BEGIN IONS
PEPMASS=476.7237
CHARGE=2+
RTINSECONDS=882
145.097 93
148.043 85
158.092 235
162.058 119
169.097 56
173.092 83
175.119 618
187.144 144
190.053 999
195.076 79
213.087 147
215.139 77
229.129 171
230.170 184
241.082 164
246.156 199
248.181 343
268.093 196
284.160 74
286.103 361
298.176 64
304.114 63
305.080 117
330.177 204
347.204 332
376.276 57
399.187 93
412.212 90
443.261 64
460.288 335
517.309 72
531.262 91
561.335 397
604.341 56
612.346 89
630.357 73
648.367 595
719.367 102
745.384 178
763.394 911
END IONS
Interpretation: (+42.01)-M(+15.99)DSTLTAR - 0.99
Modifications: acetylation on the N-terminus and oxidation on M1 | Chemical formula: C37H65N11O16S | Calculated mass: 951.4331 Da | Matched intensity: 78% | Bonds covered: 7 of 7 | From protein: Alanine--tRNA ligase, cytoplasmic (Aars1, P50475) | Species: Rattus norvegicus
Peak annotations: 175.119 = y_1, 246.156 = y_2, 347.204 = y_3, 460.288 = y_4, 561.335 = y_5, 648.367 = y_6, 763.394 = y_7, 190.053 = b_1, 305.080 = b_2, 158.092 = y_1-NH3, 229.129 = y_2-NH3, 330.177 = y_3-NH3, 443.261 = y_4-NH3, 630.357 = y_6-H2O, 745.384 = y_7-H2O, 241.082 = b_2-CH4SO, 162.058 = a_1, 145.097 = internal-TA-CO, 173.092 = internal-TA, 187.144 = internal-TL-CO, 215.139 = internal-TL, 286.103 = internal-DST-H2O, 304.114 = internal-DST

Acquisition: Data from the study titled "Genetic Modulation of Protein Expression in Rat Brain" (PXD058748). The biological source of the sample is Rattus norvegicus. Sample details: material: whole brain. Protein digestion was performed with trypsin. Measured on Orbitrap Fusion (HCD).